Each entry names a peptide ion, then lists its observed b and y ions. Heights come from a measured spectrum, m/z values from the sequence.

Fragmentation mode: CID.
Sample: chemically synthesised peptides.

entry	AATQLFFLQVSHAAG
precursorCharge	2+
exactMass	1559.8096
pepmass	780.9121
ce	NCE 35
#M/Z | Abund | assignment
743.396 | 999 | b14++
707.878 | 579 | b13++
672.359 | 260 | b12++
1206.652 | 130 | b11
669.331 | 90 | y7
355.172 | 80 | y4
929.484 | 80 | y9
1020.551 | 70 | b9
1076.552 | 70 | y10
541.273 | 60 | y6
892.493 | 60 | b8
1119.620 | 60 | b10
709.875 | 50 | y13++
442.204 | 40 | y5
485.272 | 40 | b5
632.340 | 40 | b6
745.394 | 40 | y14++
1189.636 | 40 | y11
659.351 | 30 | y12++
1343.711 | 30 | b12
1414.748 | 10 | b13

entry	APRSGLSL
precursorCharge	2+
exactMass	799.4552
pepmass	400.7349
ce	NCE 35
#M/Z | Abund | assignment
582.336 | 999 | b6
669.368 | 709 | b7
219.134 | 629 | y2
335.188 | 310 | b7++
132.102 | 210 | y1
365.216 | 200 | y7++
325.198 | 70 | b3
632.373 | 60 | y6
476.271 | 40 | y5
412.230 | 30 | b4
469.252 | 30 | b5
169.097 | 20 | b2
291.672 | 20 | b6++
729.425 | 20 | y7
332.218 | 10 | y3

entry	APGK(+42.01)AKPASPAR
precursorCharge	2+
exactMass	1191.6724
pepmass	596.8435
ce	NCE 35
#M/Z | Abund | assignment
512.799 | 999 | y10++
561.325 | 869 | y11++
797.463 | 619 | y8
467.261 | 529 | b5
396.224 | 490 | b4
726.426 | 440 | y7
484.288 | 360 | y9++
1024.590 | 150 | y10
343.209 | 130 | y3
850.478 | 110 | b9
299.669 | 90 | y6++
430.241 | 90 | y4
1018.568 | 90 | b11
967.568 | 80 | y9
763.446 | 60 | b8
501.278 | 50 | y5
175.119 | 40 | y1
226.119 | 20 | b3
363.716 | 20 | y7++
692.409 | 20 | b7
246.156 | 10 | y2
399.235 | 10 | y8++
509.788 | 10 | b11++
947.531 | 10 | b10

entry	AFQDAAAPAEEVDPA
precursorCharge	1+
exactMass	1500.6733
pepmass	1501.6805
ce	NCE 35
#M/Z | Abund | assignment
898.415 | 999 | y9
1315.580 | 545 | b13
827.378 | 383 | y8
1412.633 | 363 | b14
1200.553 | 262 | b12
969.452 | 202 | y10
1101.485 | 131 | b11
1040.490 | 91 | y11
675.310 | 81 | b7
972.442 | 71 | b10
1283.575 | 61 | y13
604.273 | 50 | b6
772.362 | 50 | b8
843.400 | 40 | b9
1155.516 | 40 | y12
533.235 | 20 | b5
1430.643 | 20 | y14
730.325 | 10 | y7

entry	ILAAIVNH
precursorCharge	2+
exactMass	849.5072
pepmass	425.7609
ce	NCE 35
#M/Z | Abund | assignment
624.346 | 999 | y6
227.175 | 420 | b2
369.188 | 310 | y3
482.334 | 270 | b5
553.309 | 160 | y5
298.213 | 100 | b3
737.430 | 40 | y7
270.120 | 30 | y2
312.677 | 20 | y6++
581.402 | 20 | b6

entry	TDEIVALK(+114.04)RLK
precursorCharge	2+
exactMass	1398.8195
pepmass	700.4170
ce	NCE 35
#M/Z | Abund | assignment
592.380 | 999 | y9++
842.557 | 949 | y6
941.625 | 569 | y7
527.858 | 490 | y8++
658.436 | 420 | y4
771.520 | 400 | y5
346.124 | 380 | b3
459.209 | 260 | b4
627.364 | 210 | b10++
471.316 | 200 | y7++
1253.721 | 180 | b10
416.298 | 160 | y3
629.314 | 120 | b6
1054.709 | 120 | y8
217.082 | 100 | b2
558.277 | 100 | b5
1140.637 | 90 | b9
421.782 | 80 | y6++
649.893 | 70 | y10++
570.822 | 60 | b9++
742.398 | 60 | b7
984.536 | 60 | b8
260.197 | 40 | y2
386.264 | 20 | y5++
1183.752 | 20 | y9

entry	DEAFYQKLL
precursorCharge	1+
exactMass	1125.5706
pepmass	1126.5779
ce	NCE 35
#M/Z | Abund | assignment
995.483 | 999 | b8
882.399 | 190 | b7
754.304 | 120 | b6
1011.551 | 110 | y8
626.246 | 70 | b5
463.182 | 50 | b4
664.403 | 40 | y5
811.471 | 40 | y6
373.281 | 30 | y3
501.340 | 30 | y4